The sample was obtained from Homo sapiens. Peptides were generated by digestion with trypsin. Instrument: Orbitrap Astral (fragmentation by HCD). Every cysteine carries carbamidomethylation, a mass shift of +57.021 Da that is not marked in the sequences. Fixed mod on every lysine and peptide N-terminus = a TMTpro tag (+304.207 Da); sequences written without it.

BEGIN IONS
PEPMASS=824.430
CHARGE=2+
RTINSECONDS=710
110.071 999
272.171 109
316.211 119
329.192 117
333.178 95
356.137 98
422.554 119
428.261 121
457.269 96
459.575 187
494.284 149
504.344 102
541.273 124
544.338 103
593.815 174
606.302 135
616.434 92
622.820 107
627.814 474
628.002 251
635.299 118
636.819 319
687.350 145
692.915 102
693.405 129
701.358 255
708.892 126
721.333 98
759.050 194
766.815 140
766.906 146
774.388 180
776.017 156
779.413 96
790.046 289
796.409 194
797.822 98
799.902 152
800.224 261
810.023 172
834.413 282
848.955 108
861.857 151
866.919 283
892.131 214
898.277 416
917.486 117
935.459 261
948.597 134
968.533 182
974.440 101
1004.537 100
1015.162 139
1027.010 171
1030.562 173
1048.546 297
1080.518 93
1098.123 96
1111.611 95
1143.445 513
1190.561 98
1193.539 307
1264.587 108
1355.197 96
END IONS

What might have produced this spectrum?
* EGDDLTLHSFLP (0.95)

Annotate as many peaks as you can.
110.071 [immonium H], 606.302 [b3], 627.814 [b9-H2O^2+], 636.819 [b9^2+], 701.358 [b10-H2O^2+], 721.333 [b4], 766.906 [b11^2+], 834.413 [b5], 935.459 [b6], 1048.546 [b7]

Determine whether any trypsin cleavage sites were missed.
There are none.

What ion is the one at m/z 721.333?
That's b4 at m/z 721.333, in other words the first 4 residues (EGDD), charge 1+.

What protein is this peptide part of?
P-selectin glycoprotein ligand 1 (SELPLG, Q14242), residues 401 to 412.

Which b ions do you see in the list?
b3, b4, b5, b6, b7, b9 and b11.